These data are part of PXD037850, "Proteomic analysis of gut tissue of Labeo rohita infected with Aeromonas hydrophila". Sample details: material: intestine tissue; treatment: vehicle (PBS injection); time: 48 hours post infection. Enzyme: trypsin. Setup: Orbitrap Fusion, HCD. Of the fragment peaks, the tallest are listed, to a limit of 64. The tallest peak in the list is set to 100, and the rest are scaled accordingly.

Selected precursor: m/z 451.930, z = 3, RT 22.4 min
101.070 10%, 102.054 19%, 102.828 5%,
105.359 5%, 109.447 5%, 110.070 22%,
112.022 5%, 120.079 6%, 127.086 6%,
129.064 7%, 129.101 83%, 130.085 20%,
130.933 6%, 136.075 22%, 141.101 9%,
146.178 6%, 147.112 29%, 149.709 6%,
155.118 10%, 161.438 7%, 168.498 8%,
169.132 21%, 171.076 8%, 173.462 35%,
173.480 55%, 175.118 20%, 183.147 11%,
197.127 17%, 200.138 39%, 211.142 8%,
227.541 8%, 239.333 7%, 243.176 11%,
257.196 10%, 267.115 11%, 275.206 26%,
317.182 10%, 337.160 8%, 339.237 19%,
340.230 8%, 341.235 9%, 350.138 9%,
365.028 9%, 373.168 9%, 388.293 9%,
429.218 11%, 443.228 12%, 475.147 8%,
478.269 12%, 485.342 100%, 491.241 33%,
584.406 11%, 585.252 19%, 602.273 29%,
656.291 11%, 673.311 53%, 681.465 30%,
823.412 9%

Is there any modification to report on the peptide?
Modifications to report: none.

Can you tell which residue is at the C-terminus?
Lysine (K)

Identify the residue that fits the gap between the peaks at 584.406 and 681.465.
Difference 97.059, in line with proline (P) (residue mass 97.053).

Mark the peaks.
147.11  y1
275.21  y2
388.29  y3
485.34  y4
243.18  y4++
584.41  y5
681.47  y6
341.24  y6++
373.17  b3
602.27  b5
673.31  b6
337.16  b6++
129.10  y1-H2O
130.09  y1-NH3
257.20  y2-H2O
585.25  b5-NH3
656.29  b6-NH3
339.24  internal PLK
101.07  Imm-Q
102.05  Imm-E

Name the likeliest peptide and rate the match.
KEDTQAPVPLKK - secure

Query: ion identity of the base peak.
m/z 485.342 = y4; the last 4 residues (PLKK), charge 1+.

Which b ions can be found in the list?
b3, b5 and b6.